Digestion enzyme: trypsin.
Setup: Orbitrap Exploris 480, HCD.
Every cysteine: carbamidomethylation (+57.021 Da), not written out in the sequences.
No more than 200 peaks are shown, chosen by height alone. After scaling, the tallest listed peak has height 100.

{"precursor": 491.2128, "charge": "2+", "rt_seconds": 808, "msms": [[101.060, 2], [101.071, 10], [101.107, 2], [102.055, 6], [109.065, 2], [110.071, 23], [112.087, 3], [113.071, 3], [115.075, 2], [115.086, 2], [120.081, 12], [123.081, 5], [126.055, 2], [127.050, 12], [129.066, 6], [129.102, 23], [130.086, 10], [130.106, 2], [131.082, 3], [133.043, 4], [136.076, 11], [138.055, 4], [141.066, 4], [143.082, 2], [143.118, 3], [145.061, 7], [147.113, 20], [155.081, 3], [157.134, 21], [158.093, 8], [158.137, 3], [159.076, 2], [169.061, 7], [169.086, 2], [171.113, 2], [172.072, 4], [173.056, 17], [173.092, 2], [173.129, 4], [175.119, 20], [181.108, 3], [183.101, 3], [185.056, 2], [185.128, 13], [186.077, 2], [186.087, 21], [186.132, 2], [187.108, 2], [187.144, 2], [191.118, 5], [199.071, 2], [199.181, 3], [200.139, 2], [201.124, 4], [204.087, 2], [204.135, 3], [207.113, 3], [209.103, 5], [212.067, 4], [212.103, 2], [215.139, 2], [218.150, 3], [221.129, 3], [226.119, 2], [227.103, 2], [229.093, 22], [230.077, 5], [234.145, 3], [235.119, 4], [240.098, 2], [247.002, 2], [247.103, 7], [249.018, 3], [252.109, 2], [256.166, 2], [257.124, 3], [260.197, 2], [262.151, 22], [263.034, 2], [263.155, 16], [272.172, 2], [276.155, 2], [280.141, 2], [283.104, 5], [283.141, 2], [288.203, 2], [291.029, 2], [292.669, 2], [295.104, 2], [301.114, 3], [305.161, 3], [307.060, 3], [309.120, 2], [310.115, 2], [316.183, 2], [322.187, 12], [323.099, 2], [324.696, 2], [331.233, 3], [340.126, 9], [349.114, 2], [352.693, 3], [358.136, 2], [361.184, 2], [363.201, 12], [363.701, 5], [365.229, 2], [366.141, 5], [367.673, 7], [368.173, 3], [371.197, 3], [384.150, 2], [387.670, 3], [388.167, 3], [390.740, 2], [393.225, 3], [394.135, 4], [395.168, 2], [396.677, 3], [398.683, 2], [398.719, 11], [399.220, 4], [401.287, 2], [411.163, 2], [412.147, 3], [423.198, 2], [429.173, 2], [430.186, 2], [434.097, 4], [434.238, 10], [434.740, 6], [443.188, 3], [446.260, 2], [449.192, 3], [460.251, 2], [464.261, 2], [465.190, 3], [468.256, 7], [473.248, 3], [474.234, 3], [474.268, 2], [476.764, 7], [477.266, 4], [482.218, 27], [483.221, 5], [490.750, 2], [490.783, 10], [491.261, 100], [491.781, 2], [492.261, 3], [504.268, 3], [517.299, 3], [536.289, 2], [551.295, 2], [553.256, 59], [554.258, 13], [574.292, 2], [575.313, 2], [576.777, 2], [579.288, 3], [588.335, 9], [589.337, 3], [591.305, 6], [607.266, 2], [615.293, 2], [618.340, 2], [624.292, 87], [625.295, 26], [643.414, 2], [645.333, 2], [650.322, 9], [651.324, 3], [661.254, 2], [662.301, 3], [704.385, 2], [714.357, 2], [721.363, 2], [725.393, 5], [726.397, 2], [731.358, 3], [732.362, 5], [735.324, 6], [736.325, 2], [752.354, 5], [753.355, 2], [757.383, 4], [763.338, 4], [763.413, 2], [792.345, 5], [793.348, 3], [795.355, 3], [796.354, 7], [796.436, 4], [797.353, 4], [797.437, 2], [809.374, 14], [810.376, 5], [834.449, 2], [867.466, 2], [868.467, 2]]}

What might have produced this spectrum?
GDGQAACFR
Estimated probability: 99%

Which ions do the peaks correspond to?
ion	m/z
immonium Q	101.07
immonium R-NH3	112.09
immonium F	120.08
immonium C(cam)	133.04
a2	145.06
y1-NH3	158.09
b2	173.06
y1	175.12
b3-H2O	212.07
b3	230.08
internal-GQA	257.12
internal-DGQ	301.11
y2-NH3	305.16
y2	322.19
b4-H2O	340.13
b4	358.14
y7-NH3 2+	396.68
b5-H2O	411.16
b5-NH3	412.15
b5	429.17
y3-NH3	465.19
y3	482.22
y3 isotope	483.22
y4	553.26
y4 isotope	554.26
y5-NH3	607.27
y5	624.29
y5 isotope	625.30
y6-NH3	735.32
y6-NH3 isotope	736.33
y6	752.35
y6 isotope	753.36
y7-NH3	792.35
y7-NH3 isotope	793.35
y7	809.37
y7 isotope	810.38

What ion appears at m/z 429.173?
m/z 429.173 is identified as b5, representing the first 5 residues (GDGQA), charge 1+.